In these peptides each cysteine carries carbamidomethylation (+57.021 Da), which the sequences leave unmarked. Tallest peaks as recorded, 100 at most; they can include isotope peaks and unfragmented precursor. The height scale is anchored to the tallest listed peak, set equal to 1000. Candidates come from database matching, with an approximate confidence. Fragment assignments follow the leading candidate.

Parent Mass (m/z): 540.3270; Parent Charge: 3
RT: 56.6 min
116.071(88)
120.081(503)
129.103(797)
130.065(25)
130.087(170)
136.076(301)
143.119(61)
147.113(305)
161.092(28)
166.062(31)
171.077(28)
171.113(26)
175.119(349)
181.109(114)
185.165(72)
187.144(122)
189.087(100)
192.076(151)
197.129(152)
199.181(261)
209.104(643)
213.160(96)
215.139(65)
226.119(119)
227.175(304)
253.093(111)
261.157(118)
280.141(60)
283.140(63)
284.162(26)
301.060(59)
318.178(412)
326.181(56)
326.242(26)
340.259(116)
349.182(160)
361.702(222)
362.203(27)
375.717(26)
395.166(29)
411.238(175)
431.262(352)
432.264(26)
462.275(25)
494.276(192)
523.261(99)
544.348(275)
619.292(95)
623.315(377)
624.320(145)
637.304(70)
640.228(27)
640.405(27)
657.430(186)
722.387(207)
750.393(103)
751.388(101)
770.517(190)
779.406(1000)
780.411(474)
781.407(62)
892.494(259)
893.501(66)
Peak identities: 129.103 y1-H2O, 130.087 y1-NH3, 147.113 y1, 181.109 a2, 209.104 b2, 261.157 y2, 280.141 b3, 318.178 y3, 326.242 internal IVI, 340.259 internal IIL, 395.166 b4, 431.262 y4, 432.264 y4 13C, 523.261 b5, 544.348 y5, 619.292 b6-H2O, 637.304 b6, 640.405 y6-NH3, 657.430 y6, 750.393 b7, 770.517 y7
Plausible peptides: {"AHADKNIVIILIGNK": "99%"}
Modifications: none
Elemental formula: C73H127N21O20
Mass error: +1.6 ppm
Matched intensity: 38%
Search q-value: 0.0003
Measured neutral mass: 1617.959 Da
Order taken from the database: A1-H2

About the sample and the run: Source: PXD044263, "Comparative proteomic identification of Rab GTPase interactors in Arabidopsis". In terms of species, the sample is from Arabidopsis thaliana. Sample conditions: strain: Col-0; material: roots; treatment: naphthyl acetic acid; dose: 5 µM; time: 3 days after treatment (17 days growth); medium: 0.3x Murashige and Skoog, 1% sucrose, liquid; extract: anti-GFP co-immunoprecipitation of crosslinked microsomes. Peptides were generated by digestion with trypsin. Tandem mass spectra were obtained on Q Exactive.